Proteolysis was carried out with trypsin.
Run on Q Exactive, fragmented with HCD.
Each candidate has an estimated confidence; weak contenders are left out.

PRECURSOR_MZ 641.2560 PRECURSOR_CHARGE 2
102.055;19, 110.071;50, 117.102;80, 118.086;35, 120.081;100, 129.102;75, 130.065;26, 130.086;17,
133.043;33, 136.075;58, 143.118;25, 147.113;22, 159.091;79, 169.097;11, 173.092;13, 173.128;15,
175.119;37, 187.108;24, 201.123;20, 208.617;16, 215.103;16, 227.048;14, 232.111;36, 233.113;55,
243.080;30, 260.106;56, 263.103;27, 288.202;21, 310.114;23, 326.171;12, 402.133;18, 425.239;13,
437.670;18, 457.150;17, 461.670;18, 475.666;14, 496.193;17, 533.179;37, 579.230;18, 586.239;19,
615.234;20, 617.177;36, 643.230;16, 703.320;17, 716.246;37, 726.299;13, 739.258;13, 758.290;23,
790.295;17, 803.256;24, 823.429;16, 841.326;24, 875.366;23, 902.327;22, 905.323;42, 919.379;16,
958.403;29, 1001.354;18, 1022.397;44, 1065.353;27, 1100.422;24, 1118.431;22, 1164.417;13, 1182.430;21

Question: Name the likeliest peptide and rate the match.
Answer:
1) VC[Carbamidomethyl]M[Oxidation]GDHWFDV [0.99]

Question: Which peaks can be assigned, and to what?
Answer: immonium H 110.071, y1 118.086, immonium F 120.081, immonium C(cam) 133.043, immonium W 159.091, y2-18 215.103, a2 232.111, y2 233.113, b2 260.106, int GDH 310.114, int M[Oxidation]GDH 457.150, int GDHW 496.193, int DHWF 586.239, y5 703.320, b6 716.246, y7 875.366, b7 902.327, y8-64 958.403, y8 1022.397, b9-64 1100.422, y9-64 1118.431, b9 1164.417, y9 1182.430

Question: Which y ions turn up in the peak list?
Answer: y1, y2, y5, y7, y8 and y9.

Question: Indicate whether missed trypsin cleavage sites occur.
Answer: Missed cleavages: none.